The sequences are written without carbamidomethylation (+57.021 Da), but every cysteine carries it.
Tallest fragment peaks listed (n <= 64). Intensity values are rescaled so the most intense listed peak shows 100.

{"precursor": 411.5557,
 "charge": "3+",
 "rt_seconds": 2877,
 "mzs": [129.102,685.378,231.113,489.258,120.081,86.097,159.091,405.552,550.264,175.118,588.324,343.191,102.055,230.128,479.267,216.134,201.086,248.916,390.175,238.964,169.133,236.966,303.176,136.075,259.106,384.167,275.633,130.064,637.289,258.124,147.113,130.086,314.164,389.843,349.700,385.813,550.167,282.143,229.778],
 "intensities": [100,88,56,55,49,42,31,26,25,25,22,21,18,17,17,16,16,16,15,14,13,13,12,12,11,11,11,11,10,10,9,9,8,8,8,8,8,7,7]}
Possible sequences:
1. QFGSKPVWQR, confident
Theoretical neutral mass: 1231.6462 Da
Precursor error: -0.7 ppm
Intensity explained: 46%
Species: Bacillus atrophaeus
Measured neutral mass: 1231.645 Da
Assignments: 120.081 imm F | 159.091 imm W | 175.118 y1 | 216.134 internal SK | 258.124 b2-H2O | 259.106 b2-NH3 | 303.176 y2 | 314.164 b6-H2O++ | 343.191 y5++ | 405.552 prec-H2O+++ | 479.267 y8++ | 489.258 y3 | 588.324 y4 | 685.378 y5

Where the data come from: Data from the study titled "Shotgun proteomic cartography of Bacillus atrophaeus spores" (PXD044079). Taxon: Bacillus atrophaeus ATCC 9372. Sample details: strain: ATCC 9372; material: spores; extract: SDS-PAGE single band, trypsin digest. The peptides come from proteins digested with trypsin. The instrument used was Q Exactive HF.